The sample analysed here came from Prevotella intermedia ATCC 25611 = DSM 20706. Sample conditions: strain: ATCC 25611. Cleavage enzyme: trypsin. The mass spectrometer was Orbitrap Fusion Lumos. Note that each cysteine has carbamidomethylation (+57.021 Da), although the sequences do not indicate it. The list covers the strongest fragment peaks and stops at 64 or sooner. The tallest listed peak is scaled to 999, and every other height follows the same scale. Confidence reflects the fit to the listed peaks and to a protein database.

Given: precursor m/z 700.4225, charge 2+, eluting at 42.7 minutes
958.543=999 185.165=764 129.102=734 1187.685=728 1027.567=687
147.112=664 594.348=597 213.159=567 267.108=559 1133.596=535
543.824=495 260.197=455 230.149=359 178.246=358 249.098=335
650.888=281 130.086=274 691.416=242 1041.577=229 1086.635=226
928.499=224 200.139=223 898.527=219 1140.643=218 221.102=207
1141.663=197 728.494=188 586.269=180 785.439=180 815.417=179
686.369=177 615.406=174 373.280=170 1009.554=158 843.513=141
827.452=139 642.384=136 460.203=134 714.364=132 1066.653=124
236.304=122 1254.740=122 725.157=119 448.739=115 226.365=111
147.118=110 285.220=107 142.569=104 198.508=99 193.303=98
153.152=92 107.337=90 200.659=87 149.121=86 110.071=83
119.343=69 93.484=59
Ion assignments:
ion	m/z
y1	147.11
y2	260.20
y3	373.28
y5	615.41
y6	728.49
y7	843.51
y8	958.54
y9	1086.64
y9²⁺	543.82
y10	1187.69
y10²⁺	594.35
y11²⁺	650.89
b2	213.16
b7	785.44
b8	898.53
b9	1027.57
b10	1140.64
y1-H2O	129.10
y1-NH3	130.09
b9-H2O	1009.55
a2	185.17
p-H2O²⁺	691.42
int. TK	230.15
int. TKDD	460.20
Candidate peptides:
#1 VLTKDDIIEIIK: high
PTMs: none; Formula: C64H114N14O20; Cleavages seen: 11 of 11; Neutral mass: 1398.830 Da